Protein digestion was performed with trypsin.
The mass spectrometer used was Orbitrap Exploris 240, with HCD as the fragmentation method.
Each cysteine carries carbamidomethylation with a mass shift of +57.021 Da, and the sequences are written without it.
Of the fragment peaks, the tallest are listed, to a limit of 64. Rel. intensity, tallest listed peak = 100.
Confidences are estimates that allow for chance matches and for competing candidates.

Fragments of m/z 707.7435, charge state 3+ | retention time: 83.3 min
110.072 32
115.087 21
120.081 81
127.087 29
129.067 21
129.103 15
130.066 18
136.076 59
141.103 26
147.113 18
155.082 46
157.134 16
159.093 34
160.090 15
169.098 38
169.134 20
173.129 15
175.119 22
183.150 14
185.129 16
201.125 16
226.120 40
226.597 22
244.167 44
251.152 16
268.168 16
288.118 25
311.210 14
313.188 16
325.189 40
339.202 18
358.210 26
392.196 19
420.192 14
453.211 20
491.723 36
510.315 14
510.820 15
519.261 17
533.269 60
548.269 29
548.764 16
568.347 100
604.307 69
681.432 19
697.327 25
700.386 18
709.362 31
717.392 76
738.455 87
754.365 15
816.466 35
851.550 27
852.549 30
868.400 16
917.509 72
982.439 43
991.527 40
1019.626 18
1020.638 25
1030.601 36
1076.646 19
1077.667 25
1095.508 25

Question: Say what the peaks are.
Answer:
b2	129.067
y1-H2O	129.103
Imm-Y	136.076
y1	147.113
GPA internal	226.120
y2	244.167
LGP internal	268.168
PLN internal	325.189
LGPA internal	339.202
y3	358.210
a5	392.196
b5	420.192
y10++	510.315
y10++ isotope	510.820
b6	519.261
y5	568.347
y6	681.432
y7	738.455
y10	1019.626
y11	1076.646

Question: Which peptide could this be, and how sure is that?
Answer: {"GAAGYVLNSVLGPALGLPLNPK": "99%"}

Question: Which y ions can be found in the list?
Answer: y1, y2, y3, y5, y6, y7, y10 and y11.

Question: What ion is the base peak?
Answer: At m/z 568.347 the ion is y5, which denotes the last 5 residues (PLNPK), charge 1+.

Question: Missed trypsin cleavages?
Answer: No missed cleavages.